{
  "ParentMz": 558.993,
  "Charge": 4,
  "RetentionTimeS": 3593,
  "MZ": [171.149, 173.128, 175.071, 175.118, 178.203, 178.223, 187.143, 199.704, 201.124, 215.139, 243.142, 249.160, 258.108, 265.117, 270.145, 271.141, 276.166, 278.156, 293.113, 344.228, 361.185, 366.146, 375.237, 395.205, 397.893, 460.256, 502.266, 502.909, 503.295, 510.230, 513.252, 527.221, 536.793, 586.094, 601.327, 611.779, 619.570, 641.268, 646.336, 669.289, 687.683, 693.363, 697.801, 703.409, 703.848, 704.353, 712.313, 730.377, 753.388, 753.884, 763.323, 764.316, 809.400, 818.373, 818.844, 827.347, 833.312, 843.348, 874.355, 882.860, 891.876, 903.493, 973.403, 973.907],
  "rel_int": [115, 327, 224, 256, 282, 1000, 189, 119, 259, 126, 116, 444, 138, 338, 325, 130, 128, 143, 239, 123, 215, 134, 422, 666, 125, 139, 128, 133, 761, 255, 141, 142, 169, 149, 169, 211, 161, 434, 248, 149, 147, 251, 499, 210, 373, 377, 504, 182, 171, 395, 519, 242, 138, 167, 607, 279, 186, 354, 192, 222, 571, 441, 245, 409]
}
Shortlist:
* SSLYEQMGDHK(gg)MAMDGYR (secure, 99%)
Modifications: a diglycine remnant of ubiquitin on K11 | Matched intensity: 38% | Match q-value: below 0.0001 | Taxon: Homo sapiens | Observed mass: 2231.943 Da | Order not fixed by the main ion series: H10-K11, G16-Y17
Fragment matches: 175.071 b2, 175.118 y1, 270.145 b3-18, 395.205 y3, 510.230 y4, 611.779 y9^2, 641.268 y5, 669.289 y10^2, 697.801 y11^2, 712.313 y6, 763.323 y12^2, 818.844 y13-17^2, 827.347 y13^2, 843.348 y7, 882.860 y14-18^2, 891.876 y14^2, 973.403 y15^2, 973.907 y15^2 13C

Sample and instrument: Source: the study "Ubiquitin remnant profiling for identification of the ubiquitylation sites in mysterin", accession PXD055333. Material from Homo sapiens was analysed. Sample details: strain: HEK293T; material: cells; genotype: mysterin wild type overexpression; extract: K-ε-GG ubiquitin remnant peptide enrichment. Proteins were cut into peptides with trypsin. How were the spectra acquired? On Orbitrap Fusion Lumos, using HCD.